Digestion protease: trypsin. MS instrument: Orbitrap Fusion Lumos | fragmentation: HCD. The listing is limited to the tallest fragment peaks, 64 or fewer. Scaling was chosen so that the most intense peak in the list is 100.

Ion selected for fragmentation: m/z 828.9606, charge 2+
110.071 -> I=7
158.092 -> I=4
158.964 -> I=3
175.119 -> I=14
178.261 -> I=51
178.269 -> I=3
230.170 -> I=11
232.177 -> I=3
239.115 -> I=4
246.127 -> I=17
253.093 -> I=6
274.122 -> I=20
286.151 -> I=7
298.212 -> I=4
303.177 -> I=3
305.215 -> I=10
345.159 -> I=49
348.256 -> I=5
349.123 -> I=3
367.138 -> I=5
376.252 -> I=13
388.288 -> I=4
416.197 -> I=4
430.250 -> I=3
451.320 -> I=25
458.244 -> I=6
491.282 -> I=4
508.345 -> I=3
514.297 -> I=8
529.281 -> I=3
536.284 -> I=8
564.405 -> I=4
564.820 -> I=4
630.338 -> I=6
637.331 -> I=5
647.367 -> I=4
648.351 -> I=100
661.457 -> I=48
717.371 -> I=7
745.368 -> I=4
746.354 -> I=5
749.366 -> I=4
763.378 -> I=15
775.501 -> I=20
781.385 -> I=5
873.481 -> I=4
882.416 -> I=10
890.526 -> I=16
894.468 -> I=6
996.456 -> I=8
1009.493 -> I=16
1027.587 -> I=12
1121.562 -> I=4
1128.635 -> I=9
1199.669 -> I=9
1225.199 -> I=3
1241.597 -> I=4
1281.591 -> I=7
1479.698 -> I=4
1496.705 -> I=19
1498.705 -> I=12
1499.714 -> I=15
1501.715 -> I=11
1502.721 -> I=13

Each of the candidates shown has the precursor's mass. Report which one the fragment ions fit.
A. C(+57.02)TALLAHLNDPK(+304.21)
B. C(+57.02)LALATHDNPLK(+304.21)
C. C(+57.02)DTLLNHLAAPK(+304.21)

Answer: B
Looking at matched b and y ions, we get 5 for A, 16 for B and 1 for C.

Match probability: 99%
Annotated peaks:
Imm-H	110.071
a2	246.127
b2	274.122
internal LAL	298.212
intact tag	305.215
b3	345.159
internal HDN	367.138
a4	430.250
y1	451.320
b4	458.244
y6^2+	514.297
b5	529.281
y2	564.405
y7^2+	564.820
y3	661.457
y4	775.501
b8	882.416
y5	890.526
b9	996.456
y6	1027.587
y7	1128.635
y8	1199.669